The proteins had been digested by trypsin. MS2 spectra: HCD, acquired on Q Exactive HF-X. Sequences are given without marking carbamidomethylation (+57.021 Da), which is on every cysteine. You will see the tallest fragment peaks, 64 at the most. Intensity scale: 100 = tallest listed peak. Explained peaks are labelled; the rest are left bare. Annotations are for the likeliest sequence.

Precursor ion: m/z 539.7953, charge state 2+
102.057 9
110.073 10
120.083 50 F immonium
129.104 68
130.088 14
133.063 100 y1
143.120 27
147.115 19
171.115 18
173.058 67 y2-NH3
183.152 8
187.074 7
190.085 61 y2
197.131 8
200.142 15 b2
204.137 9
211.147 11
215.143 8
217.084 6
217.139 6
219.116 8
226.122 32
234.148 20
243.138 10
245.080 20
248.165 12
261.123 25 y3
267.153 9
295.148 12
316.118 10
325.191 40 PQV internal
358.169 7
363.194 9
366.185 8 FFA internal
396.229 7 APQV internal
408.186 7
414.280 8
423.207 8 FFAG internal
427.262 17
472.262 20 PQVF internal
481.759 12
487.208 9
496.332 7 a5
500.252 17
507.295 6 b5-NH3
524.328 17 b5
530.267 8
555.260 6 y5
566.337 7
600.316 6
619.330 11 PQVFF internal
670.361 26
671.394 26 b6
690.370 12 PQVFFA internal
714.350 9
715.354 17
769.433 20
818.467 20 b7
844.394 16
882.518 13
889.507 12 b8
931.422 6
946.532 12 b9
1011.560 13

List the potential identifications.
KAPQVFFAGN - very high

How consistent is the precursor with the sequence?
m/z (calc) = 539.7876; error = +14.2 ppm.

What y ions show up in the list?
y1, y2, y3 and y5.